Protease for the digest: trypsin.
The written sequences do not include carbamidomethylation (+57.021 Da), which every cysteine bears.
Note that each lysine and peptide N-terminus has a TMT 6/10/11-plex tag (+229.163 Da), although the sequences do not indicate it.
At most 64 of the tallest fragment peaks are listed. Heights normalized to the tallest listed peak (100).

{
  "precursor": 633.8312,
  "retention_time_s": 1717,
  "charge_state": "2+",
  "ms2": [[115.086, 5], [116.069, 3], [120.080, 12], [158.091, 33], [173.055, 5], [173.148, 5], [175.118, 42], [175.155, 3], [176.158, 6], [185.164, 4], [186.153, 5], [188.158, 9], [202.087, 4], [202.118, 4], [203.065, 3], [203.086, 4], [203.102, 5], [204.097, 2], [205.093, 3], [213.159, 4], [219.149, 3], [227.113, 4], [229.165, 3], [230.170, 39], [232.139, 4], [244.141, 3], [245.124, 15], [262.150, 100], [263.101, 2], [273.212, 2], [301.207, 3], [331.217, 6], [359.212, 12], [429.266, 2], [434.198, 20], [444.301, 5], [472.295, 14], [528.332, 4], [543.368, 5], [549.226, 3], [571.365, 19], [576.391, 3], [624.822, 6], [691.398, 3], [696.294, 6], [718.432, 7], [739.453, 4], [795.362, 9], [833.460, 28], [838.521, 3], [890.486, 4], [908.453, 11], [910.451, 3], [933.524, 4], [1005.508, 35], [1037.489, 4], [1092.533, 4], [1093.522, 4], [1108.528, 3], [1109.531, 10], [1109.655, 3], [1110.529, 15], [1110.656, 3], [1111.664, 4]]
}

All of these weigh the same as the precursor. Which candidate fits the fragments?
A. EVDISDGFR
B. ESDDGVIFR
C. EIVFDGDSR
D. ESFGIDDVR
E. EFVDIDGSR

The peptide is EIVFDGDSR (C). Matched fragment ions of the b and y series: 4 for A, 4 for B, 15 for C, 4 for D and 8 for E.

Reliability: confident
Peak annotations: 175.12 -> y_1, 262.15 -> y_2, 434.20 -> y_4, 549.23 -> y_5, 696.29 -> y_6, 795.36 -> y_7, 908.45 -> y_8, 359.21 -> b_1, 472.30 -> b_2, 571.37 -> b_3, 718.43 -> b_4, 833.46 -> b_5, 890.49 -> b_6, 1005.51 -> b_7, 1092.53 -> b_8, 158.09 -> y_1-NH3, 244.14 -> y_2-H2O, 245.12 -> y_2-NH3, 331.22 -> a_1, 444.30 -> a_2, 543.37 -> a_3, 624.82 -> precursor-H2O²⁺, 173.06 -> int DG, 185.16 -> int IV-CO, 203.07 -> int DS, 213.16 -> int IV, 263.10 -> int FD, 120.08 -> immonium F, 230.17 -> tag ion